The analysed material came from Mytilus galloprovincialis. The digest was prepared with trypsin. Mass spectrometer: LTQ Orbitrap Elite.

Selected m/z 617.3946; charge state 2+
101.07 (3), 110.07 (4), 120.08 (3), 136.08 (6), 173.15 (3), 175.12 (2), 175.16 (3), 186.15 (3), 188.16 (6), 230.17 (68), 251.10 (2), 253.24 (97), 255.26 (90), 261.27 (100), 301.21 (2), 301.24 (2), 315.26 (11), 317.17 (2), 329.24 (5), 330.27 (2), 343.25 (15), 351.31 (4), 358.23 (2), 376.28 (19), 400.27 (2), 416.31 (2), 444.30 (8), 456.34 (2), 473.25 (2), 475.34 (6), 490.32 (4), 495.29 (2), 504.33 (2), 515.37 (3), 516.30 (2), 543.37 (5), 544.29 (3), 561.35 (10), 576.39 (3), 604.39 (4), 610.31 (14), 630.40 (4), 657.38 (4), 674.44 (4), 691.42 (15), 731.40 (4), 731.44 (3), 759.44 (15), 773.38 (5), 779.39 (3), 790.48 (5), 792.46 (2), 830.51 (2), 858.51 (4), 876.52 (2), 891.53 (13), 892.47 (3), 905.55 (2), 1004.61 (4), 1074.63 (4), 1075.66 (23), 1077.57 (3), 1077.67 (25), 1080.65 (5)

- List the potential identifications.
  [+229.1629]-ITVSEVK[+229.1629] (0.95) / [+229.1629]-LTVSEVK[+229.1629] (0.05)

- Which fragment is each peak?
  230.17: tag ion
376.28: y1
691.42: y4
759.44: b5
343.25: b1
891.53: y6
315.26: a1
444.30: b2
475.34: y2
790.48: y5
543.37: b3
630.40: b4
858.51: b6
604.39: y3
515.37: a3
830.51: a6
416.31: a2

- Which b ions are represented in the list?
  b1, b2, b3, b4, b5 and b6.

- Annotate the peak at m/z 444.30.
  m/z 444.30, ion b2, the first 2 residues (IT), charge 1+.